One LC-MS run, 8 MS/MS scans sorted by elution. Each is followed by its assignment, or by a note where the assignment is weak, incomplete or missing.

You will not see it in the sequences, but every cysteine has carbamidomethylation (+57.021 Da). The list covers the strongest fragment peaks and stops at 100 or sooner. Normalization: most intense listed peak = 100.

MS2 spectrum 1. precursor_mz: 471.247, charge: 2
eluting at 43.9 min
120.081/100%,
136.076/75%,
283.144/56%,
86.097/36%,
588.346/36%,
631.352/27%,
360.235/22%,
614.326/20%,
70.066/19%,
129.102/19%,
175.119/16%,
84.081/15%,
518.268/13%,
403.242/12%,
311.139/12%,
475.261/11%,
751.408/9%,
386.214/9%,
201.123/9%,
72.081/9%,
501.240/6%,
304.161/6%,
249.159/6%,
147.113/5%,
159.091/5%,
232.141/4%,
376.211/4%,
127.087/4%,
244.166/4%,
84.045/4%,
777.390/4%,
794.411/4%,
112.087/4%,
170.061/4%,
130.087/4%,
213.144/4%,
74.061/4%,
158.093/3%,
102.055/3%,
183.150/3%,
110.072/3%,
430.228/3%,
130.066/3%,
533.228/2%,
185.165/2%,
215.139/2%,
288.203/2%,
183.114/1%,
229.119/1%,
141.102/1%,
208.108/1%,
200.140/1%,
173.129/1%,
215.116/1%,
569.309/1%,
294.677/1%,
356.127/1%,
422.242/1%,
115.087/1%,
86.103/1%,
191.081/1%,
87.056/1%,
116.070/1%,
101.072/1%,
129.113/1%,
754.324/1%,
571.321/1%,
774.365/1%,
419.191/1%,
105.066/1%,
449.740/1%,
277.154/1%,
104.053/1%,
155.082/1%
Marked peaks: y1 = 175.119, y2 = 232.141, y3 = 403.242, y4 = 518.268, y5 = 631.352, y6 = 794.411, b2 = 311.139, y1-NH3 = 158.093, y2-NH3 = 215.116, y3-NH3 = 386.214, y4-NH3 = 501.240, y5-NH3 = 614.326, y6-NH3 = 777.390, a2 = 283.144, internal LD-CO = 201.123, internal LD = 229.119, internal YL-CO = 249.159, internal YL = 277.154, imm. L/I = 86.097, imm. R-NH3 = 112.087, imm. F = 120.081, imm. R = 129.113, imm. Y = 136.076
Best candidate: FYLDK(carb)GR
Estimated confidence: 0.85
PTMs: carbamylation on K5 | Matched intensity: 64% | Organism: Dreissena polymorpha

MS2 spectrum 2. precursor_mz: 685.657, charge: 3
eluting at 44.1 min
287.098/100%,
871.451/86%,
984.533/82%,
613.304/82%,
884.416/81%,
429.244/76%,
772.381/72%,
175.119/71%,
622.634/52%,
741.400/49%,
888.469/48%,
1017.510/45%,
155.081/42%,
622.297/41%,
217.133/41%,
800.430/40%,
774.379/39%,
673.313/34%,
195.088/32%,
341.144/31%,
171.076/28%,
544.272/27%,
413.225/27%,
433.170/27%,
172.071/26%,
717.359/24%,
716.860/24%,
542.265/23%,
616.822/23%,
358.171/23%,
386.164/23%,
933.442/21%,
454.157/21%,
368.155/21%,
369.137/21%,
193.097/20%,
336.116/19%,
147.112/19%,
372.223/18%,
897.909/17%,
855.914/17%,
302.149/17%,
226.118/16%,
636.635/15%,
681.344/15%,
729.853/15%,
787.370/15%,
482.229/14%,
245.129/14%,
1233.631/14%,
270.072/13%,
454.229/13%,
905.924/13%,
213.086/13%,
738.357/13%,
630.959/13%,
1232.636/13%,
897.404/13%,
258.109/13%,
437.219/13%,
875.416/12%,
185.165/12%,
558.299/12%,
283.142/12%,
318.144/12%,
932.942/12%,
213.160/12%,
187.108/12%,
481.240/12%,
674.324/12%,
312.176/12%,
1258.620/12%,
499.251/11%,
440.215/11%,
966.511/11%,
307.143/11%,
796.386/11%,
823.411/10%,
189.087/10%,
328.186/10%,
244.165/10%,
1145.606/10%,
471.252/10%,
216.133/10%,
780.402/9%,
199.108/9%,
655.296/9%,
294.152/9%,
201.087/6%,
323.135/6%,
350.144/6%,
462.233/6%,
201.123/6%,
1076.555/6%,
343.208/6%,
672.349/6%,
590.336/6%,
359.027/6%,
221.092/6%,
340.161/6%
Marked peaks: no assignments
Best candidate: unknown

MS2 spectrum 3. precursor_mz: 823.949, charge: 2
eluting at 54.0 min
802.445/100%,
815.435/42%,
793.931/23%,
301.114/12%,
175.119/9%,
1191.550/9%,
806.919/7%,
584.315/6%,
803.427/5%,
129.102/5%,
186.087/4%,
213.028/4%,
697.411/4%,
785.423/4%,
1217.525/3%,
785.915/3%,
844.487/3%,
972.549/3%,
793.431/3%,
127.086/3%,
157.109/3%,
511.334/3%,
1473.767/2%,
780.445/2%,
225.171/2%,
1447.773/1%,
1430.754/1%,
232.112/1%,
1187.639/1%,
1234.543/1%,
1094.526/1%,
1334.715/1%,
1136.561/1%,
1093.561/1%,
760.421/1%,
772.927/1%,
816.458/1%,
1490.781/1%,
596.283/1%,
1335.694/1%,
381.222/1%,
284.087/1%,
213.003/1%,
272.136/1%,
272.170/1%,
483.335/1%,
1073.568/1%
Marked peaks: y1 = 175.119, y6 = 803.427, y8 = 1136.561, y12 = 1490.781, b5 = 511.334, b6 = 697.411, b7 = 844.487, b8 = 972.549, b9 = 1073.568, b10 = 1187.639, y1-H2O = 157.109, y2-NH3 = 272.136, y12-NH3 = 1473.767, b4-NH3 = 381.222, prec-NH3++ = 815.435
Best candidate: RLGAIWFQTNK(carb)NR
Estimated confidence: 0.90
PTMs: carbamylation on K11 | Matched intensity: 27%

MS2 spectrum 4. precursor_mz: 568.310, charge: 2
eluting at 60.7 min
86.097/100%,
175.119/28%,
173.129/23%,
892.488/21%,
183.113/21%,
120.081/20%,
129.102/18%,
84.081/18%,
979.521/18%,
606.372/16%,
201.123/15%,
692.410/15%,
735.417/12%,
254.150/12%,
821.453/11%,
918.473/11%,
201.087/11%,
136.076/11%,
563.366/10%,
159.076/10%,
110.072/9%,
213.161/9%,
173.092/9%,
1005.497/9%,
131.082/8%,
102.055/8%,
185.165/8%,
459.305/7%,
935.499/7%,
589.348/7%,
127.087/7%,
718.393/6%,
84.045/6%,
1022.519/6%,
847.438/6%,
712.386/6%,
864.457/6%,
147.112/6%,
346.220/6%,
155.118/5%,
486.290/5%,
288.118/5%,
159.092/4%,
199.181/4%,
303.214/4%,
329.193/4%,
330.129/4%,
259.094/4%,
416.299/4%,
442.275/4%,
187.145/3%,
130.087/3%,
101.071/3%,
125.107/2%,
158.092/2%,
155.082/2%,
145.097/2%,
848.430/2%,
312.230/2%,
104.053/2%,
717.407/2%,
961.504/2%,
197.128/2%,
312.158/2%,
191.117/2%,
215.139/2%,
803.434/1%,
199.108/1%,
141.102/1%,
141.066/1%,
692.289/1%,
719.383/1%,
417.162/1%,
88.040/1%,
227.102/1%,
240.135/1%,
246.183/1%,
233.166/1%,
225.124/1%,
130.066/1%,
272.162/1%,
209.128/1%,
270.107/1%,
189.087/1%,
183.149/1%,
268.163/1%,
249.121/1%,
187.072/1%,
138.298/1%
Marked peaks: y1 = 175.119, y2 = 346.220, y3 = 459.305, y4 = 606.372, y5 = 735.417, y6 = 864.457, y7 = 935.499, y8 = 1022.519, b2 = 201.123, b3 = 272.162, b8 = 961.504, y1-NH3 = 158.092, y2-NH3 = 329.193, y3-NH3 = 442.275, y4-NH3 = 589.348, y5-H2O = 717.407, y5-NH3 = 718.393, y6-NH3 = 847.438, y7-NH3 = 918.473, y8-NH3 = 1005.497, b2-H2O = 183.113, b3-H2O = 254.150, a2 = 173.129, internal SA-CO = 131.082, internal SA-H2O = 141.066, internal SA = 159.076, internal AE-CO = 173.092, internal AE = 201.087, internal EE = 259.094, internal SAE-H2O = 270.107, internal SAE = 288.118, internal AEE = 330.129, internal SAEE = 417.162, imm. E-H2O = 84.045, imm. L/I = 86.097, imm. E = 102.055, imm. F = 120.081
Best candidate: LSAEEFLK(carb)R
Estimated confidence: 0.90
PTMs: carbamylation on K8 | Matched intensity: 62% | Organism: Dreissena polymorpha

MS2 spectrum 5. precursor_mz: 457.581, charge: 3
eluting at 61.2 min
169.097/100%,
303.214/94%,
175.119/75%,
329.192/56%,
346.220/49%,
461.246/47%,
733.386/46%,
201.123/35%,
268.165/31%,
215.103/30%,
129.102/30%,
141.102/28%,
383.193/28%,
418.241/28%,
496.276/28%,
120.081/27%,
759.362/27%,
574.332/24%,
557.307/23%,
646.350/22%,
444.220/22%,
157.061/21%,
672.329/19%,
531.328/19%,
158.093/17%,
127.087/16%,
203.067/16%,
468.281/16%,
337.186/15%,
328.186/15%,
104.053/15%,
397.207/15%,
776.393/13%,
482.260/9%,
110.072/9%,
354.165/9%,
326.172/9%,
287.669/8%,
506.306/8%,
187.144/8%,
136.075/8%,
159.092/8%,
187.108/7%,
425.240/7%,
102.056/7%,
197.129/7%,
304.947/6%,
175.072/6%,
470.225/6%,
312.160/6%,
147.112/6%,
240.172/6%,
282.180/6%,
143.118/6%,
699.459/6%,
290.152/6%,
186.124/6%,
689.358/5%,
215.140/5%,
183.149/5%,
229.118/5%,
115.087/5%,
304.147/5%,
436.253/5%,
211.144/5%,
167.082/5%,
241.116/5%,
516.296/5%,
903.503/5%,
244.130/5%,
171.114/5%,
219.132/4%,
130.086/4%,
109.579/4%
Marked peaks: y1 = 175.119, y2 = 346.220, y3 = 461.246, y4 = 574.332, y4++ = 287.669, y5 = 689.358, y6 = 776.393, b2 = 215.103, b3 = 328.186, b4 = 425.240, b5 = 496.276, y1-NH3 = 158.093, y2-NH3 = 329.192, y3-NH3 = 444.220, y4-NH3 = 557.307, y5-NH3 = 672.329, y6-NH3 = 759.362, a2 = 187.108, a5 = 468.281, internal PAV = 268.165, internal LPA = 282.180, internal DLP = 326.172, internal DLPA = 397.207, internal PAVSD = 470.225
Best candidate: VDLPAVSDIDK(carb)R
Estimated confidence: 0.90
PTMs: carbamylation on K11 | Matched intensity: 43% | Organism: Dreissena polymorpha

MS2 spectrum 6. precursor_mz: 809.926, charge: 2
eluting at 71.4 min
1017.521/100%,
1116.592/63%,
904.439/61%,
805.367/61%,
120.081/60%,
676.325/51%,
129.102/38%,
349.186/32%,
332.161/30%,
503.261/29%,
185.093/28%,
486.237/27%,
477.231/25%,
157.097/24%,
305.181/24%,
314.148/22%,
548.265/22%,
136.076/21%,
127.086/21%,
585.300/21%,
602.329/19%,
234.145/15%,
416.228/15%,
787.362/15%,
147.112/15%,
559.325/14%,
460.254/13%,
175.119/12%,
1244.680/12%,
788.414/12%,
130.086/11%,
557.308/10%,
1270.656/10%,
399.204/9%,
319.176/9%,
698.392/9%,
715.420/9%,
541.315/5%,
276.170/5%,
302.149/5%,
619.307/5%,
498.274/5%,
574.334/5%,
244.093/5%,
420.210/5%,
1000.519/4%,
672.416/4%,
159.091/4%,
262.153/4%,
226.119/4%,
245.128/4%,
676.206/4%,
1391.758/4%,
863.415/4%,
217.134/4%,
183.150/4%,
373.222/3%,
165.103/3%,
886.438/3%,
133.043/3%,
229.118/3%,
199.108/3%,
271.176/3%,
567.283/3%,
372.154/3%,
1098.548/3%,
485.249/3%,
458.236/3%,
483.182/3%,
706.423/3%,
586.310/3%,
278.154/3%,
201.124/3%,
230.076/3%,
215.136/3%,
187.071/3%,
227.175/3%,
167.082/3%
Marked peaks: y1 = 147.112, y2 = 234.145, y3 = 305.181, y4 = 420.210, y5 = 477.231, y6 = 548.265, y7 = 619.307, y8 = 676.325, y9 = 805.367, y10 = 904.439, y11 = 1017.521, y12 = 1116.592, b2 = 185.093, b3 = 332.161, b4 = 503.261, b5 = 602.329, b6 = 715.420, y1-H2O = 129.102, y1-NH3 = 130.086, y9-H2O = 787.362, y10-H2O = 886.438, y13-NH3 = 1270.656, b2-H2O = 167.082, b3-H2O = 314.148, b4-H2O = 485.249, b4-NH3 = 486.237, b5-NH3 = 585.300, b6-NH3 = 698.392, a2 = 157.097, a5 = 574.334, internal EG = 187.071, internal VE-CO = 201.124, internal PF-CO = 217.134, internal VE = 229.118, internal AGD = 244.093, internal PF = 245.128, internal K(carb)V = 271.176, internal FK(carb) = 319.176, internal PFK(carb) = 416.228, imm. F = 120.081
Best candidate: SPFK(carb)VLVEGAAGDASK
Estimated confidence: 0.90
PTMs: carbamylation on K4 | Matched intensity: 77% | Organism: Dreissena polymorpha

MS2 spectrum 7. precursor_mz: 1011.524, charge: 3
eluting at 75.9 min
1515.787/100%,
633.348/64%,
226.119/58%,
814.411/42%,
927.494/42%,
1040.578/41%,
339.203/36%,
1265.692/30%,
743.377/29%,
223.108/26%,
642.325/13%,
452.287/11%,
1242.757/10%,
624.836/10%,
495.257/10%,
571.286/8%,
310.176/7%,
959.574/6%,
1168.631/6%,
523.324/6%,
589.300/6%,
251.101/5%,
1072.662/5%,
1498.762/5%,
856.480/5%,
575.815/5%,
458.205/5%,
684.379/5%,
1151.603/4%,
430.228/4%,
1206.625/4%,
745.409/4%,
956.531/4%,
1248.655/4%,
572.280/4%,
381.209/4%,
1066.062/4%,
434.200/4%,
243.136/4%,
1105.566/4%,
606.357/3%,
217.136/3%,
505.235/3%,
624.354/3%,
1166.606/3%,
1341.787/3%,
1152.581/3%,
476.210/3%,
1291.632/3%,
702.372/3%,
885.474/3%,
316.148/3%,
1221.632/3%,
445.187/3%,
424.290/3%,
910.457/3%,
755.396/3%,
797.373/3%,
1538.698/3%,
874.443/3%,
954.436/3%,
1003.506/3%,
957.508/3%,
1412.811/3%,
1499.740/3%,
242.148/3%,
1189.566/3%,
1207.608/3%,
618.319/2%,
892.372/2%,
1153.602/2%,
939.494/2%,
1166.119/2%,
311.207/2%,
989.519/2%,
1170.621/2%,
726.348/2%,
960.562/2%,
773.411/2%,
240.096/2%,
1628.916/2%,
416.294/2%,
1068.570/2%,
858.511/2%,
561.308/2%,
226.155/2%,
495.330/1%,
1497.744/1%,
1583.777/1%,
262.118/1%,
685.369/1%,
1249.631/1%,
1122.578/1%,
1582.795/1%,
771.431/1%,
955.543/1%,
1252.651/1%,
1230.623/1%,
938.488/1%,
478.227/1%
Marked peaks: y3 = 416.294, y7 = 858.511, y11 = 1242.757, y15 = 1628.916, y20++ = 1066.062, y22++ = 1166.119, b3 = 316.148, b4 = 445.187, y16-H2O++ = 856.480, y23-NH3++ = 1221.632
Best candidate: SDLEQQSIDTANTSEAVGLITQVQSLKR with an M+1 precursor
Estimated confidence: 0.55

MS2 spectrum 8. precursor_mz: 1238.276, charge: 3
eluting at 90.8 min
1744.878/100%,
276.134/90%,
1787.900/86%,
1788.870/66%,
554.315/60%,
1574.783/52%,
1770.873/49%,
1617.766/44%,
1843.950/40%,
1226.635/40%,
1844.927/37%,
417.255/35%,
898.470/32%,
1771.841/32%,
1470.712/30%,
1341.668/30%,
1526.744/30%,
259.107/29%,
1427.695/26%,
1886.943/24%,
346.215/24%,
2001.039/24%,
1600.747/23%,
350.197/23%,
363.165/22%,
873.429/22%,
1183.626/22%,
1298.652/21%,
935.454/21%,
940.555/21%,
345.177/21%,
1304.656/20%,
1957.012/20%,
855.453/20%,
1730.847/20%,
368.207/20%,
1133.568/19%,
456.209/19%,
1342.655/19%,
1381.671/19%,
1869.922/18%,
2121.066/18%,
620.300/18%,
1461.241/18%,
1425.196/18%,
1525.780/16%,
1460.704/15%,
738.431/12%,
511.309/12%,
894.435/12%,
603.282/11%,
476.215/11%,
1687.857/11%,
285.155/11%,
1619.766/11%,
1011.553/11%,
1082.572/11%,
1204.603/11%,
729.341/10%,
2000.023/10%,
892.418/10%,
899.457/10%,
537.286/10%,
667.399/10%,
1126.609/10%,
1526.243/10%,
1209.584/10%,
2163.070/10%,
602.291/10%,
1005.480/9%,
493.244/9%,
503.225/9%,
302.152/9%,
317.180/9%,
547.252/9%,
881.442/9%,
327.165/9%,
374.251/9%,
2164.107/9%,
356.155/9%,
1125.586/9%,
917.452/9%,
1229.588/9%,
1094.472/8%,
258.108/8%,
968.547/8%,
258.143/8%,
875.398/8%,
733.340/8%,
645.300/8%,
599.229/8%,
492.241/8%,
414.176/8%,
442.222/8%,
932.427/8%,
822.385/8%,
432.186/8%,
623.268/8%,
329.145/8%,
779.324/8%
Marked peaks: y2 = 346.215, y3 = 417.255, y4 = 554.315, y5 = 667.399, y6 = 738.431, y7 = 898.470, y8 = 1011.553, y9 = 1125.586, y10 = 1226.635, y11 = 1341.668, y12 = 1470.712, y13 = 1617.766, y14 = 1730.847, y15 = 1787.900, y15++ = 894.435, y16 = 1886.943, y17 = 2000.023, y18 = 2163.070, b2 = 276.134, b3 = 363.165, b6 = 620.300, b8 = 822.385, b9 = 935.454, y4-NH3 = 537.286, y7-NH3 = 881.442, y10-NH3 = 1209.584, y13-NH3 = 1600.747, y15-NH3 = 1770.873, y16-NH3 = 1869.922, b2-NH3 = 259.107, b4-H2O = 432.186, b5-H2O = 503.225, b6-H2O = 602.291, b6-NH3 = 603.282, b7-H2O = 733.340, b9-H2O = 917.452, internal QE = 258.108, internal SAV = 258.143, internal AVM = 302.152, internal QEA = 329.145, internal SSAV = 345.177, y17 M+1 = 2001.039
Best candidate: FQSSAVMALQEASEAYLVGLFEDTNLCAIHAK(carb)R
Estimated confidence: 0.90
PTMs: carbamylation on K32 | Matched intensity: 48%

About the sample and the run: This one is from Dreissena polymorpha. The protease used was trypsin. Measurements were performed with Q Exactive as the instrument.